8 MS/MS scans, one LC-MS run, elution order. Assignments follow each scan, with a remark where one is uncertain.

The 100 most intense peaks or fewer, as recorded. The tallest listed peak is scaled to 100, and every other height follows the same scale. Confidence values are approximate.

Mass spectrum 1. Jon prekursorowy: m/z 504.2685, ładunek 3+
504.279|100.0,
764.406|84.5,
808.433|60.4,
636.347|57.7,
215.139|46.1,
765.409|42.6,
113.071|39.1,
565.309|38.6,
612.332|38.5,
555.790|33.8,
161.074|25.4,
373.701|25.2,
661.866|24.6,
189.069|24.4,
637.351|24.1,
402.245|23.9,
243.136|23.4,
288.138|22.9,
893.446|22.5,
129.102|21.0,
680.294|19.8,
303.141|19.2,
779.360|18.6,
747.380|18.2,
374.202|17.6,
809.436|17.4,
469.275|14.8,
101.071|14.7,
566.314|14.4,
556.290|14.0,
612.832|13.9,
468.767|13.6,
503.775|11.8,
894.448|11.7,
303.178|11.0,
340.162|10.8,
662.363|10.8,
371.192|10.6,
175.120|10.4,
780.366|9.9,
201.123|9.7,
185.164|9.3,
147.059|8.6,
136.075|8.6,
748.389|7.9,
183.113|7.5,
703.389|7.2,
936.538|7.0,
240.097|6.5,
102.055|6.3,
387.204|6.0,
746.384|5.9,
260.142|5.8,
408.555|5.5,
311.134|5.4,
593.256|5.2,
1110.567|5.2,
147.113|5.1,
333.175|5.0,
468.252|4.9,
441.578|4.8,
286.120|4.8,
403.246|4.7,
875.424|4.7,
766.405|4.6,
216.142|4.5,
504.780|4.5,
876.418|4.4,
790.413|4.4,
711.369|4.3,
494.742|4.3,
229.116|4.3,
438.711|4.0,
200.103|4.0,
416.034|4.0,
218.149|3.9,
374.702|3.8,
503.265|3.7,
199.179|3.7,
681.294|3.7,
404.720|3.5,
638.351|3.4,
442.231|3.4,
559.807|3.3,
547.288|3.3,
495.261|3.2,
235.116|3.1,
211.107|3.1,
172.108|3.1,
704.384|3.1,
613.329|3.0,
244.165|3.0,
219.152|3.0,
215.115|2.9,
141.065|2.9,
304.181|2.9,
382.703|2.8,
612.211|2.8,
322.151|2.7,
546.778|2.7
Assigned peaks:
ion	m/z
y3	340.162
y4	468.252
y8	808.433
y8++	404.720
y9	936.538
y9++	468.767
y10	1110.567
y10++	555.790
y11++	612.332
y11+++	408.555
y12++	661.866
y12+++	441.578
b2	189.069
b3	288.138
y3-H2O	322.151
y6-H2O	636.347
y8-H2O	790.413
y10-H2O++	546.778
a2	161.074
a3	260.142
internal-VIC[+71.0371]	387.204
internal-PGSVK	469.275
y10++ M+1	556.290
y11++ M+1	612.832
y11++ M+2	613.329
y6-H2O M+1	637.351
y6-H2O M+2	638.351
y12++ M+1	662.363
y8 M+1	809.436
Sequences that fit:
#1 GMVIC[+71.0371]KPGSVKPHS: probable

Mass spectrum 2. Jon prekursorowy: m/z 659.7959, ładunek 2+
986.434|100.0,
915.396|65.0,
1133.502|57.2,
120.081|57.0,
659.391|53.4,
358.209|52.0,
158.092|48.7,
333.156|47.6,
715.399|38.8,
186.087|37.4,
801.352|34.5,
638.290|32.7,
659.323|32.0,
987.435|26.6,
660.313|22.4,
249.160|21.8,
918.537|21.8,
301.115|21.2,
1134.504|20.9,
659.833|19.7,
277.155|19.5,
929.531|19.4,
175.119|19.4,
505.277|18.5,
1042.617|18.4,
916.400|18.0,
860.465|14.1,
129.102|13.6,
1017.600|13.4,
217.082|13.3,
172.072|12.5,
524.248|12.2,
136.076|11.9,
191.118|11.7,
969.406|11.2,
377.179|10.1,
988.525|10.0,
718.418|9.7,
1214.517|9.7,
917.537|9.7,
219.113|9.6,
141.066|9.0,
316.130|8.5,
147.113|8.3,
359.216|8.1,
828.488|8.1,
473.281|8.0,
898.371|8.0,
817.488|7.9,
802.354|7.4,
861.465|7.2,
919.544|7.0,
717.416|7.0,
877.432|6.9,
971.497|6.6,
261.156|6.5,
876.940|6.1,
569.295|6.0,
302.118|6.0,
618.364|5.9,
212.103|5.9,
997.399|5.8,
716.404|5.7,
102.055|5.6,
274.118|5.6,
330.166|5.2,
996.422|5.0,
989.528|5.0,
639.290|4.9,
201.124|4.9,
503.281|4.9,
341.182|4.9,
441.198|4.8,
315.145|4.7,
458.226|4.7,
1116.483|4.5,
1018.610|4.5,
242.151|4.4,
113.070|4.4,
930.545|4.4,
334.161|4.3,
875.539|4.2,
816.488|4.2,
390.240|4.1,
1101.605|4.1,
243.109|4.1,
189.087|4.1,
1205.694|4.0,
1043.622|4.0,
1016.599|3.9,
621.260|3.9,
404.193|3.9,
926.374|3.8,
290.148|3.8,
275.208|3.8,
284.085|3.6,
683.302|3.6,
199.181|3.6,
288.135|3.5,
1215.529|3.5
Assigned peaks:
ion	m/z
y1	175.119
y2	290.148
y3	377.179
y4	524.248
y5	638.290
y6	801.352
y7	915.396
y8	986.434
y9	1133.502
b2	186.087
b3	333.156
b4	404.193
y5-NH3	621.260
y7-NH3	898.371
y8-NH3	969.406
y9-NH3	1116.483
b3-H2O	315.145
b3-NH3	316.130
a2	158.092
internal-AF-CO	191.118
internal-AF	219.113
imm F	120.081
imm Y	136.076
b3 M+1	334.161
y5 M+1	639.290
y6 M+1	802.354
y7 M+1	916.400
y8 M+1	987.435
y9 M+1	1134.504
Sequences that fit:
#1 NAFANYNFSDR: secure
Peptide ends: one end was not made by the enzyme

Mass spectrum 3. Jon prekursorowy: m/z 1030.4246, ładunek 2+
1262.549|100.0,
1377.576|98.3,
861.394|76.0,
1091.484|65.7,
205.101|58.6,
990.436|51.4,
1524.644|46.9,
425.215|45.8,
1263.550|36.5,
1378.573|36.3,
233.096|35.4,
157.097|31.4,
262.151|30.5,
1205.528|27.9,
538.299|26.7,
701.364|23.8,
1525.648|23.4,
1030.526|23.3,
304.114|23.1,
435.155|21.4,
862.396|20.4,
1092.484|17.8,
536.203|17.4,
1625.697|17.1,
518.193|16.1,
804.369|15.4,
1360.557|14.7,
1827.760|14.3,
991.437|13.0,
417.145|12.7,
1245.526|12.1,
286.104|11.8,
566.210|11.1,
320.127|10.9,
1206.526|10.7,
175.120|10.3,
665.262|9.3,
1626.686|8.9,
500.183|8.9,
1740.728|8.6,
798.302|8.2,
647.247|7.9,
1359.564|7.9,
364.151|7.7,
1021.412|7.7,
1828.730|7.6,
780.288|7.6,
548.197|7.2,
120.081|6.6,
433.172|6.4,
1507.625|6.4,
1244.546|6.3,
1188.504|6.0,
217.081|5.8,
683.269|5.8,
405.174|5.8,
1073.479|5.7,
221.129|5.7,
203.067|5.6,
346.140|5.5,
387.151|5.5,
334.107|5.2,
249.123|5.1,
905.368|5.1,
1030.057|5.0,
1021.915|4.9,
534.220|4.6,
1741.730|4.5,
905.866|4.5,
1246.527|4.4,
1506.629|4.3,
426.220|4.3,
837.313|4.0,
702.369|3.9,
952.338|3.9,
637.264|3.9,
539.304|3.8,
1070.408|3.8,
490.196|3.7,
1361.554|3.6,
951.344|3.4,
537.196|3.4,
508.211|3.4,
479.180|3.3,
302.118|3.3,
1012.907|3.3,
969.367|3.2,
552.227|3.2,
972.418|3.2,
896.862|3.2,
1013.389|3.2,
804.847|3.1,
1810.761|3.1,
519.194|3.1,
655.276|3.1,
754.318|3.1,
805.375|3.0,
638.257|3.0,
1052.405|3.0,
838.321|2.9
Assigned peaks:
ion	m/z
y1	175.120
y2	262.151
y3	425.215
y4	538.299
y5	701.364
y6	804.369
y7	861.394
y8	990.436
y9	1091.484
y10	1205.528
y11	1262.549
y12	1377.576
y13	1524.644
y14	1625.697
y15	1740.728
y16	1827.760
b2	233.096
b3	320.127
b4	435.155
b5	536.203
b6	683.269
b7	798.302
b9	969.367
b10	1070.408
y8-H2O	972.418
y9-H2O	1073.479
y10-NH3	1188.504
y11-H2O	1244.546
y11-NH3	1245.526
y12-H2O	1359.564
y12-NH3	1360.557
y13-H2O	1506.629
y13-NH3	1507.625
y13-NH3++	754.318
y16-H2O++	905.368
b3-H2O	302.118
b4-H2O	417.145
b5-H2O	518.193
b6-H2O	665.262
b7-H2O	780.288
b8-H2O	837.313
b9-H2O	951.344
b9-NH3	952.338
b10-H2O	1052.405
a2	205.101
a5	508.211
a6	655.276
precursor-H2O++	1021.412
internal-SD	203.067
internal-DT	217.081
internal-TF-CO	221.129
internal-TF	249.123
internal-SDT-H2O	286.104
internal-SDT	304.114
internal-MSD	334.107
internal-DTF-H2O	346.140
internal-DTF	364.151
internal-DTFD	479.180
imm F	120.081
y3 M+1	426.220
b5-H2O M+1	519.194
y4 M+1	539.304
y5 M+1	702.369
y6 M+1	805.375
b8-H2O M+1	838.321
y7 M+1	862.396
y16-H2O++ M+1	905.866
y8 M+1	991.437
precursor-H2O++ M+1	1021.915
y9 M+1	1092.484
y10 M+1	1206.526
y11-NH3 M+1	1246.527
y11 M+1	1263.550
y12-NH3 M+1	1361.554
y12 M+1	1378.573
y13 M+1	1525.648
y14 M+1	1626.686
y15 M+1	1741.730
Sequences that fit:
#1 TMSDTFDGNTEGCYLYSR: probable

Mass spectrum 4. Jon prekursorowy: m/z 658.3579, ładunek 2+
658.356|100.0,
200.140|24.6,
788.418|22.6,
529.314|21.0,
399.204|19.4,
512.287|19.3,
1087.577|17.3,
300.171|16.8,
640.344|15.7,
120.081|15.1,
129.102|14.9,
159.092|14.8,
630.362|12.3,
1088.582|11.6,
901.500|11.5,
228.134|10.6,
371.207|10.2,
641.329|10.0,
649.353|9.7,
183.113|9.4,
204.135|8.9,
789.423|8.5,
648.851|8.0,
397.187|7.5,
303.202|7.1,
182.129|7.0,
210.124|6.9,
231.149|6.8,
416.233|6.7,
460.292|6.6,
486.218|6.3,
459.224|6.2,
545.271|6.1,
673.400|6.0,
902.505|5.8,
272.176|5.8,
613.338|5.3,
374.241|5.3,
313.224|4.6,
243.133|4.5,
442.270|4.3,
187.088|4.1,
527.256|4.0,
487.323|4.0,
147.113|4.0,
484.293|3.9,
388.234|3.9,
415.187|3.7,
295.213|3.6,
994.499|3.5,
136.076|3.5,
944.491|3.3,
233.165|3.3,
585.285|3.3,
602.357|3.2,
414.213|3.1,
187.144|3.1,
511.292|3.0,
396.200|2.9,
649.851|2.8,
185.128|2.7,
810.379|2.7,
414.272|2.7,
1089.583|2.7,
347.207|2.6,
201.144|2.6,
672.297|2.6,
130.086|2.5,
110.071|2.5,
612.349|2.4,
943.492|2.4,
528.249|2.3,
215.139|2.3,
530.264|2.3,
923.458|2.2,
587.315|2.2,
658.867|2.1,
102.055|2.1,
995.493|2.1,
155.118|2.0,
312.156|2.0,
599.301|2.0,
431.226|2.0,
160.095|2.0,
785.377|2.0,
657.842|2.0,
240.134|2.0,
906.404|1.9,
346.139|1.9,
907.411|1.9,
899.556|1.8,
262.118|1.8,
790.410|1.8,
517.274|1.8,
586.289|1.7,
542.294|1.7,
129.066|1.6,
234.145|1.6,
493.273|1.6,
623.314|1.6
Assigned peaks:
ion	m/z
y1	147.113
y2	204.135
y3	303.202
y4	374.241
y5	487.323
y6	602.357
y8	788.418
y9	901.500
y10	1087.577
b2	228.134
b3	414.213
y1-H2O	129.102
y1-NH3	130.086
b2-H2O	210.124
b3-H2O	396.200
b3-NH3	397.187
b7-H2O	810.379
b8-H2O	923.458
b9-H2O	994.499
a2	200.140
precursor-H2O++	648.851
imm W	159.092
imm W M+1	160.095
a2 M+1	201.144
precursor-H2O++ M+1	649.353
precursor-H2O++ M+2	649.851
y8 M+1	789.423
y9 M+1	902.505
b9-H2O M+1	995.493
y10 M+1	1088.582
y10 M+2	1089.583
Sequences that fit:
#1 QVWIDADLAVGK with an M+1 precursor: secure

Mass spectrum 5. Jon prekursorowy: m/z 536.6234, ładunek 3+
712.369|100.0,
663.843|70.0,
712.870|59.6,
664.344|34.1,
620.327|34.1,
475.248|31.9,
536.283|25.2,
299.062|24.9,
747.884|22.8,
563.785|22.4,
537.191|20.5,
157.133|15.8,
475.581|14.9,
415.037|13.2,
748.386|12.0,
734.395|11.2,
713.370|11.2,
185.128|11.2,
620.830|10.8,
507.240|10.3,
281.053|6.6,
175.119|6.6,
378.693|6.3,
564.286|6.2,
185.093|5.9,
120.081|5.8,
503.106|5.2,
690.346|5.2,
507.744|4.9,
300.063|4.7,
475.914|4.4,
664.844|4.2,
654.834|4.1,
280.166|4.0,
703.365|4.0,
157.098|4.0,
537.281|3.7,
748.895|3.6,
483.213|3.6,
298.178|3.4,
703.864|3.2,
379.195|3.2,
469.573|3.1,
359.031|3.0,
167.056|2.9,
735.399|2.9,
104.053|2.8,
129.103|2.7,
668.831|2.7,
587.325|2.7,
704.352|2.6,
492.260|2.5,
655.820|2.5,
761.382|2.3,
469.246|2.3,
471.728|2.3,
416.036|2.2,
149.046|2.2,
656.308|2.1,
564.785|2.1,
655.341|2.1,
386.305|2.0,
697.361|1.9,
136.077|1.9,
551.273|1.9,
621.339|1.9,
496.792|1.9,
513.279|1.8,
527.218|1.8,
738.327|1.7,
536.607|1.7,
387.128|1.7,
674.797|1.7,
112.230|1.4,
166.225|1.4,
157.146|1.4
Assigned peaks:
ion	m/z
y1	175.119
y5	587.325
y6	734.395
y8++	471.728
y9++	507.240
y10++	563.785
y11++	620.327
y12++	663.843
y13++	712.369
y13+++	475.248
y14++	747.884
b2	185.128
y4-NH3	513.279
y12-H2O++	654.834
y13-H2O++	703.365
a2	157.133
internal-PS-CO	157.098
internal-PS	185.093
internal-PSL-H2O	280.166
internal-PSL	298.178
imm F	120.081
y13+++ M+1	475.581
y13+++ M+2	475.914
y9++ M+1	507.744
y10++ M+1	564.286
y10++ M+2	564.785
y11++ M+1	620.830
y12-H2O++ M+1	655.341
y12++ M+1	664.344
y12++ M+2	664.844
y13-H2O++ M+1	703.864
y13++ M+1	712.870
y13++ M+2	713.370
y6 M+1	735.399
y14++ M+1	748.386
y14++ M+2	748.895
Sequences that fit:
#1 IAPSLLAADFGNLQR plus a sodium ion in place of a proton (+21.982 Da), site not determined: probable

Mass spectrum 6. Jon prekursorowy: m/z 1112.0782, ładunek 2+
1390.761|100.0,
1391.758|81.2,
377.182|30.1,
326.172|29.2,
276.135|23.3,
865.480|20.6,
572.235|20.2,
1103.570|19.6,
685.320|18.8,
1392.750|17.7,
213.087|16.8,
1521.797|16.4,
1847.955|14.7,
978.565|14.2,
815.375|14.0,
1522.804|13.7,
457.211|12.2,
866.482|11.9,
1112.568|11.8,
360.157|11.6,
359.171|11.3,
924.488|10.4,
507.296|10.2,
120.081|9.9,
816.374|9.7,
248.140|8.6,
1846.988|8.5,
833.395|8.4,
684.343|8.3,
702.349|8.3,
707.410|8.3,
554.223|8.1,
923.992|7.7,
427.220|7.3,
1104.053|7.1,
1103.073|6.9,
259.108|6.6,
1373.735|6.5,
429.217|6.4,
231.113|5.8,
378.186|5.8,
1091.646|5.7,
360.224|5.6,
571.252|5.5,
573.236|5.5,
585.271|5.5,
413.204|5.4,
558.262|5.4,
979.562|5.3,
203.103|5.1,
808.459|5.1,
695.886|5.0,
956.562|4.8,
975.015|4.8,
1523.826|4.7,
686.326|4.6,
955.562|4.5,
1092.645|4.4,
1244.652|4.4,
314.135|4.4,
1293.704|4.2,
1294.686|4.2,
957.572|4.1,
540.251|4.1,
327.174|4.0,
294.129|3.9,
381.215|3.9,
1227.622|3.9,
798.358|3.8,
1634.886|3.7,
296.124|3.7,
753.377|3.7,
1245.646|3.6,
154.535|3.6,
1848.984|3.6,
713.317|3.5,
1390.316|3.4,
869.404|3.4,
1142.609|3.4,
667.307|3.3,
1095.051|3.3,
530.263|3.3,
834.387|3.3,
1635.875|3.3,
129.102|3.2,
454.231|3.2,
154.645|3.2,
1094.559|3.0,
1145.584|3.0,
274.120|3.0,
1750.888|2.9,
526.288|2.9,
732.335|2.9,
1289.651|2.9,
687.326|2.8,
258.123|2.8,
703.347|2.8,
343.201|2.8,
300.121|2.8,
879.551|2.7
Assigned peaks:
ion	m/z
y3	360.224
y4	507.296
y6	707.410
y7	808.459
y8	865.480
y9	978.565
y10	1091.646
y12	1293.704
y13	1390.761
y13++	695.886
y14	1521.797
y15	1634.886
y17	1846.988
y17++	923.992
b2	276.135
b3	377.182
b6	702.349
b7	833.395
y1-H2O	129.102
y3-NH3	343.201
y13-NH3	1373.735
b2-H2O	258.123
b2-NH3	259.108
b3-H2O	359.171
b3-NH3	360.157
b4-NH3	457.211
b5-H2O	571.252
b5-NH3	572.235
b6-H2O	684.343
b6-NH3	685.320
b7-H2O	815.375
a2	248.140
precursor-H2O++	1103.073
precursor-NH3++	1103.570
internal-PD	213.087
internal-TPD-H2O	296.124
internal-PSD	300.121
internal-TPD	314.135
internal-PDL	326.172
internal-PSDI	413.204
internal-TPDL	427.220
internal-LMPS	429.217
internal-PSDIL	526.288
imm F	120.081
internal-PDL M+1	327.174
b3 M+1	378.186
b5-NH3 M+1	573.236
b6-NH3 M+1	686.326
b6-NH3 M+2	687.326
b6 M+1	703.347
b7-H2O M+1	816.374
y8 M+1	866.482
y17++ M+1	924.488
y9 M+1	979.562
y10 M+1	1092.645
y13 M+1	1391.758
y13 M+2	1392.750
y14 M+1	1522.804
Sequences that fit:
#1 QFTPDLMPSDILGTSIFNVK: secure
Peptide ends: one end was not made by the enzyme

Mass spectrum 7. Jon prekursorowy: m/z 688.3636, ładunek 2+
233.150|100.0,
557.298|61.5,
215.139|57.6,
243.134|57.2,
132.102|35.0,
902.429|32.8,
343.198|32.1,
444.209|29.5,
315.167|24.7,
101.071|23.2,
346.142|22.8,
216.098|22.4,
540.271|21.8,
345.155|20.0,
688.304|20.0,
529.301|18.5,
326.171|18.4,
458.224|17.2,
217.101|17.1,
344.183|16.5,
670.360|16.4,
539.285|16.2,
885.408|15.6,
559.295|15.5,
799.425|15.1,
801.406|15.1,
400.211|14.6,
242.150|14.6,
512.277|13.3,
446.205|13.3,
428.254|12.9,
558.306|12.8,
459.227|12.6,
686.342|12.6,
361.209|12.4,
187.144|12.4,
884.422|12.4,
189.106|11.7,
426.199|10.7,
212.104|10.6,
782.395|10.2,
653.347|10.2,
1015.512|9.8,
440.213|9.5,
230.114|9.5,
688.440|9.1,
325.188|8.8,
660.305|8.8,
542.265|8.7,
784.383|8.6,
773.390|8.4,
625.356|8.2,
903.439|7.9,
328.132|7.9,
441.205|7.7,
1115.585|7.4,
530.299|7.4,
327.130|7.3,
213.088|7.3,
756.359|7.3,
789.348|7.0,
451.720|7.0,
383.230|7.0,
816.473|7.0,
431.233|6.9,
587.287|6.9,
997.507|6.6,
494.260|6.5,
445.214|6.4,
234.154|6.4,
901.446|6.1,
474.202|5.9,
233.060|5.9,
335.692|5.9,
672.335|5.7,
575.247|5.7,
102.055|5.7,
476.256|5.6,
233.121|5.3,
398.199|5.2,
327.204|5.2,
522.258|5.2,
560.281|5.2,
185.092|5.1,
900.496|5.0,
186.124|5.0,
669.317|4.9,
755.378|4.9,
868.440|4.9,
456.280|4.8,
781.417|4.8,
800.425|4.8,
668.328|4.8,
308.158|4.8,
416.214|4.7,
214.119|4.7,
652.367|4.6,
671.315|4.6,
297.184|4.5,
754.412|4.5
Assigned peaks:
ion	m/z
y1	132.102
y2	233.150
y3	361.209
b2	243.134
b3	344.183
b4	458.224
b5	557.298
b7	799.425
b8	902.429
b9	1015.512
y3-H2O	343.198
y4-H2O	456.280
y5-H2O	559.295
y5-NH3	560.281
y8-H2O	900.496
y10-H2O	1115.585
b3-H2O	326.171
b4-H2O	440.213
b4-NH3	441.205
b5-H2O	539.285
b5-NH3	540.271
b6-H2O	652.367
b6-NH3	653.347
b7-H2O	781.417
b7-NH3	782.395
b8-H2O	884.422
b8-NH3	885.408
b9-H2O	997.507
a2	215.139
a5	529.301
internal-NV-CO	186.124
internal-CL-CO	189.106
internal-QT-H2O	212.104
internal-NV	214.119
internal-TN	216.098
internal-CL	217.101
internal-QT	230.114
internal-EC	233.060
internal-LQ	242.150
internal-TNV	315.167
internal-NVL	327.204
internal-LEC-H2O	328.132
internal-LEC	346.142
internal-TNVL	428.254
internal-ETNV	444.209
internal-VLEC	445.214
internal-CLQT	446.205
internal-LECL	459.227
internal-ECLQ	474.202
imm Q	101.071
imm E	102.055
y2 M+1	234.154
a5 M+1	530.299
b5 M+1	558.306
b7 M+1	800.425
b8 M+1	903.439
Sequences that fit:
#1 IETNVLECLQTL: probable

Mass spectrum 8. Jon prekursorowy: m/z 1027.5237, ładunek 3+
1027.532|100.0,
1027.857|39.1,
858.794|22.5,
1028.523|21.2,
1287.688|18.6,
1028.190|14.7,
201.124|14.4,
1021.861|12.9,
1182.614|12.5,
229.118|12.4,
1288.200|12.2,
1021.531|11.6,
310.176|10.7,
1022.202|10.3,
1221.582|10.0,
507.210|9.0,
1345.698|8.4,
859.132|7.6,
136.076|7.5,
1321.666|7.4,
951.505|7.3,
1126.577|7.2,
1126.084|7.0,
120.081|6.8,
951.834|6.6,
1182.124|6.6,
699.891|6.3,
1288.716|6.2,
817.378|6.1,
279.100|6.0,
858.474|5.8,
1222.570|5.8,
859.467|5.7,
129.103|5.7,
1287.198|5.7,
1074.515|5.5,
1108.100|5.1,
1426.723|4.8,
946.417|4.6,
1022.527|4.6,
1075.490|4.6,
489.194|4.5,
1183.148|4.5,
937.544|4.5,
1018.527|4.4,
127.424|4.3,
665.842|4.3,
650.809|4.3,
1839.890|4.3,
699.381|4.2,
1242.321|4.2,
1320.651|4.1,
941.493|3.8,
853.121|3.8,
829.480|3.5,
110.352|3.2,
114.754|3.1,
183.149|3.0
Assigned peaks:
ion	m/z
y2	310.176
y6	817.378
y7	946.417
y8	1074.515
y9	1221.582
y10	1320.651
y18++	1126.084
y19++	1182.614
y21++	1287.688
y23++	1426.723
b2	229.118
b4	507.210
b22++	1321.666
y1-H2O	129.103
b4-H2O	489.194
b8-NH3	941.493
a2	201.124
precursor-H2O+++	1021.531
internal-YD	279.100
imm F	120.081
imm Y	136.076
precursor-H2O+++ M+1	1021.861
precursor-H2O+++ M+2	1022.202
y18++ M+1	1126.577
y21++ M+1	1288.200
Sequences that fit:
#1 EVYDPILKELQN[Deamidated]FGIVFKEYNTEYK: favoured
#2 EVYDPILKELQ[Deamidated]NFGIVFKEYNTEYK: outside chance
These differ only in where the modification sits.

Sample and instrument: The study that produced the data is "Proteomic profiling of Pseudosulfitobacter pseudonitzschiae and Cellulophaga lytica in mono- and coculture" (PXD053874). The study's record names Cellulophaga lytica and Pseudosulfitobacter pseudonitzschiae. The sample: material: cells from agar colonies; medium: RMAR agar (1.2% agar). Cleaved with trypsin. Spectra from Orbitrap Exploris 480, fragmentation method HCD.